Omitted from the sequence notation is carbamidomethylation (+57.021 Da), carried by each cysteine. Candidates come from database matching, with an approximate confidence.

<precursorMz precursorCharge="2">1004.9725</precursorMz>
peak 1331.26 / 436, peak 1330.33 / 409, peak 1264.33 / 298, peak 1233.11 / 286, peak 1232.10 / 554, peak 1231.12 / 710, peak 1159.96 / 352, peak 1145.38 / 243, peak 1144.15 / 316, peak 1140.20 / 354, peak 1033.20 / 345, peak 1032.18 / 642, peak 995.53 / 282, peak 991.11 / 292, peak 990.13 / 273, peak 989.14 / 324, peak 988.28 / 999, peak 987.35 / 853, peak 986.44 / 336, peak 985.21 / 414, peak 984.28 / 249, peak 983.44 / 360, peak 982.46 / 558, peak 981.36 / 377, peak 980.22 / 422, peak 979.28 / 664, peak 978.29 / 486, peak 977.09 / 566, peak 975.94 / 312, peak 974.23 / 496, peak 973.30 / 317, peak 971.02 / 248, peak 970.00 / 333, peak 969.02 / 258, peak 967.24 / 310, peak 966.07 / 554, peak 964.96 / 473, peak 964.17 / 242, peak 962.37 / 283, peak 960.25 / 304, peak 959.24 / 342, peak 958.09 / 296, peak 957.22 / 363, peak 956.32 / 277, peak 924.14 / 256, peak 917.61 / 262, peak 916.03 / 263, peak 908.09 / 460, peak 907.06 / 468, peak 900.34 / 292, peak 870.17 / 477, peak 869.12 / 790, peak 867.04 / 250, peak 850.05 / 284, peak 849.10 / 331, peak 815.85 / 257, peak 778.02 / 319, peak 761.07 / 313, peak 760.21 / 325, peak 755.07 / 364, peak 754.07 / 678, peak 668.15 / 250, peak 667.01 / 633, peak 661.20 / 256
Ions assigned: none made
Best hit: unknown
Observed mass: 2007.930 Da

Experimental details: The protease here was trypsin. Ions fragmented via CID. The fragment scans are low resolution (about ±0.5 m/z).